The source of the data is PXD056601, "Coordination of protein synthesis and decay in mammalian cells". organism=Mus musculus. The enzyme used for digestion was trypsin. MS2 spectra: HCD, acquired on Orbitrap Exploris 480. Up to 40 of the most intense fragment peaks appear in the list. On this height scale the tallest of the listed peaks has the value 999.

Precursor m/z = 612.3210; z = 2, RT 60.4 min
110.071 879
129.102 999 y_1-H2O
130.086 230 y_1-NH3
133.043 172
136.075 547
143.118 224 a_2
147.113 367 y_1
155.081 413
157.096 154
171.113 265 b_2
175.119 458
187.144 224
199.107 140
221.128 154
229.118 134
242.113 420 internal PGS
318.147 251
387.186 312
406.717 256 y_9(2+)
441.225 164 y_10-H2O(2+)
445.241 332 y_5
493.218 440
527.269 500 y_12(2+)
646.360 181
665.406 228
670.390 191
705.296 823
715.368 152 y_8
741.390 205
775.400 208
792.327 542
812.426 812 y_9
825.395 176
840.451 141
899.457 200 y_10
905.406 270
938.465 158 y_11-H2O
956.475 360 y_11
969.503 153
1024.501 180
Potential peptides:
#1 GLPGSPGNVGPSGK (prob. 99%)
PTMs: none; Precursor mass error: -2.6 ppm; Share of listed intensity explained: 42%; Cleavages seen: 7 of 13; Source protein: Collagen alpha-2(I) chain (Col1a2, Q01149); Observed mass: 1222.627 Da; Residues the ladder does not order: G1-L2, G7-V9, G10-G13